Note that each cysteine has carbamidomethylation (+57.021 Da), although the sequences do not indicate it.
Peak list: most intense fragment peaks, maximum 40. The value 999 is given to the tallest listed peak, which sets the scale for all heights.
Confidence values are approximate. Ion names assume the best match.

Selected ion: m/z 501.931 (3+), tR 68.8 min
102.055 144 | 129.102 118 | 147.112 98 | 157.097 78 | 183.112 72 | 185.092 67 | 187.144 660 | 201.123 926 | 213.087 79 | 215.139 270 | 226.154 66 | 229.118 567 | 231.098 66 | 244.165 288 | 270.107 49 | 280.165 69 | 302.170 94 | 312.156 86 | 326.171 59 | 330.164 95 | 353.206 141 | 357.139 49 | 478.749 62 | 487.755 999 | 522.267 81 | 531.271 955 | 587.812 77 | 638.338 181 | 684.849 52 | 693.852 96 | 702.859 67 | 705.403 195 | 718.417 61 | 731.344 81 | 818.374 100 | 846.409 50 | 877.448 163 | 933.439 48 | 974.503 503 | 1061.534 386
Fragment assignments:
y9++: 487.76
y10++: 531.27
a2: 201.12
int TI-CO: 187.14
b2: 229.12
y9: 974.50
y10: 1061.53
y2: 244.17
int TI: 215.14
y6: 705.40
y12++: 638.34
y8: 877.45
Imm-E: 102.06
y6++: 353.21
y1-H2O: 129.10
y1: 147.11
y13-H2O++: 693.85
b3: 330.16
a3: 302.17
b3-H2O: 312.16
y10-H2O++: 522.27
int ET-H2O: 213.09
int SP-CO: 157.10
y11++: 587.81
y13++: 702.86
int SP: 185.09
y2-H2O: 226.15
int ET: 231.10
y9-H2O++: 478.75
int PGD: 270.11
int SPGD: 357.14
Candidates, best first:
  VETISPGDGRTFPK [confident, 99%]
Modified residues: none
Chemical formula: C66H106N18O22
Explained intensity: 93%
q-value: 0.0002
Measured neutral mass: 1502.771 Da
Specificity: one end was not made by the enzyme
Residues the ladder does not order: G7-D8, G9-F12

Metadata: The sample was obtained from Homo sapiens. The sample: material: brain; extract: sarkosyl-insoluble fraction; method: label-free LC-MS/MS, Q Exactive Plus. Enzyme: trypsin. Fragmentation = HCD.